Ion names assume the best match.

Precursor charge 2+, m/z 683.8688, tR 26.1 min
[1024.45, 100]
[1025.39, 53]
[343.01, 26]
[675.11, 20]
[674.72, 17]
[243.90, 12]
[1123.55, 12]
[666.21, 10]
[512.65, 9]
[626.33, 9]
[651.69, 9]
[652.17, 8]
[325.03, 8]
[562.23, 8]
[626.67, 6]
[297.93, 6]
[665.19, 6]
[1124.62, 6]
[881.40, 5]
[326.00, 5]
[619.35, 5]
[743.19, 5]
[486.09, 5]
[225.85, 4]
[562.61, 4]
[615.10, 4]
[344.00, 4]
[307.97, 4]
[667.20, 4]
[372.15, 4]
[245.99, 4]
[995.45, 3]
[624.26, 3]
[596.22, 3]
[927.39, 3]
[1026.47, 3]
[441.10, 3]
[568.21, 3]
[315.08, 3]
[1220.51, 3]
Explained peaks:
mz,ion
372.15,y3
486.09,y4
615.10,y5
743.19,y6
927.39,y8
1024.45,y9
512.65,y9(2+)
1123.55,y10
562.23,y10(2+)
626.33,y11(2+)
243.90,b2
343.01,b3
624.26,b6
881.40,b8
995.45,b9
1220.51,b11
225.85,b2-18
325.03,b3-18
315.08,a3
596.22,a6
674.72,p-18(2+)
1025.39,y9 M+1
1124.62,y10 M+1
Best match: N(deam)KVPALQENPQK
Probability: 98%
Runners-up: none
Cleavages seen: 9 of 11; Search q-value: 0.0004; Source protein: Small ribosomal subunit protein uS12 (rpsL, B5ZYT0); Residues the ladder does not order: A5-L6, P10-Q11

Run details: Sample source (organism): Rhizobium cf. leguminosarum. Conditions of this sample: material: whole cell lysate; treatment: sulfoquinovose. Peptides were generated by digestion with trypsin. The instrument was LTQ Orbitrap Elite, and the fragmentation method was CID. Fragment tolerance: 0.5 m/z.